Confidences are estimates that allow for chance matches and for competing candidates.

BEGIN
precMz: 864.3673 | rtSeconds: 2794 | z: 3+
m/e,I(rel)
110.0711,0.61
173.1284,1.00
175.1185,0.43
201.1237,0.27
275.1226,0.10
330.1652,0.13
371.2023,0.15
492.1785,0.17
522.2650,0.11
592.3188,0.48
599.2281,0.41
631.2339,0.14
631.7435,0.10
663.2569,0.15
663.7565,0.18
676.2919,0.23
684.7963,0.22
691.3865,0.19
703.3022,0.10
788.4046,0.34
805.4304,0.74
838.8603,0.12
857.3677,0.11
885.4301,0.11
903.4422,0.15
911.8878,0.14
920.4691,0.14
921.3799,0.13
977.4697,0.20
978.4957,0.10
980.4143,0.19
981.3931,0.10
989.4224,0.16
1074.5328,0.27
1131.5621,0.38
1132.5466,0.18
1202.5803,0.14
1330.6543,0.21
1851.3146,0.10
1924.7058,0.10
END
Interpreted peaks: 175.1185 y1, 592.3188 y5, 691.3865 y6, 805.4304 y7, 920.4691 y8, 977.4697 y9, 1074.5328 y10, 1131.5621 y11, 1202.5803 y12, 1330.6543 y13, 989.4224 y18(2+), 201.1237 b2, 330.1652 b3, 631.2339 b10(2+), 371.2023 y3-17, 788.4046 y7-17, 903.4422 y8-17, 911.8878 y17-18(2+), 980.4143 y18-18(2+), 173.1284 a2, 275.1226 internal HH, 110.0711 imm H
Call: TVEM(ox)HHEEVDQAGPGDNVGFNVR plus a calcium ion in place of two protons (+37.947 Da), site not determined
Probability: 0.85
Alternatives: TVEMH(ox)HEEVDQAGPGDNVGFNVR + a calcium ion in place of two protons (+37.947 Da) (site open), probability 0.05
Too few site-determining ions to place the modification firmly.
Precursor neutral mass: 2590.080 Da

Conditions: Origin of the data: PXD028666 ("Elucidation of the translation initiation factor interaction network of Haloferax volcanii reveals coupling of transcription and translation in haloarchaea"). The sample analysed here came from Haloferax volcanii. Nickel-chelating Sepharose affinity eluates dialyzed, trypsin digested, C18 desalted; nanoLC on 50 cm C18 column, Orbitrap Velos Pro, data-dependent CID or HCD MS/MS; Proteome Discoverer SEQUEST search. Sample conditions: material: cytoplasmic extract, nickel affinity eluate; extract: His6-tag co-affinity isolation, tryptic digest. For digestion, trypsin was used. Spectra were recorded on LTQ Orbitrap Velos using HCD fragmentation.